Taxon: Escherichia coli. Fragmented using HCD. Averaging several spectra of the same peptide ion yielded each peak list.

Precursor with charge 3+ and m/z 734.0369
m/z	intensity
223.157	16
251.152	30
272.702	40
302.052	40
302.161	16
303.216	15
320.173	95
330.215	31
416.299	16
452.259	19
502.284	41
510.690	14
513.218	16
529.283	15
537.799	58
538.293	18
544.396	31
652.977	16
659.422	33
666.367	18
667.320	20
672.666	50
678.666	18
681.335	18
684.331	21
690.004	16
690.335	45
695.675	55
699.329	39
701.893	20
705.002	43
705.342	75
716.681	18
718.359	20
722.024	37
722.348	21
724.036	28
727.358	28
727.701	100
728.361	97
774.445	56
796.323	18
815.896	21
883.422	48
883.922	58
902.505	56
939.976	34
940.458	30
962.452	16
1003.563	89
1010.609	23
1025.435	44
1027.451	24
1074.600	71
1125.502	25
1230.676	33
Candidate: ICHLNNCATGVATQDDKLRK (99%)
Modifications: none; Calculated monoisotopic mass: 2199.0889 Da; Source protein: Glutamate synthase [NADPH] large chain (gltB, P09831); Residues: 1107-1126; Taxon: Escherichia coli; Order not shown by the fragments: I1-C7, R19-K20
Fragment matches:
m/z 223.157: HL-CO internal
m/z 251.152: HL internal
m/z 272.702: y4++
m/z 303.216: y2+
m/z 330.215: y5++
m/z 416.299: y3+
m/z 502.284: y8++
m/z 529.283: y9-NH3++
m/z 537.799: y9++
m/z 538.293: y9++ M+1
m/z 544.396: y4+
m/z 659.422: y5+
m/z 666.367: y12++
m/z 701.893: y13++
m/z 728.361: precursor-NH3+++
m/z 774.445: y6+
m/z 883.922: b17-H2O++
m/z 902.505: y7+
m/z 940.458: b18-H2O++
m/z 1003.563: y8+
m/z 1027.451: b10+
m/z 1074.600: y9+
m/z 1230.676: y11+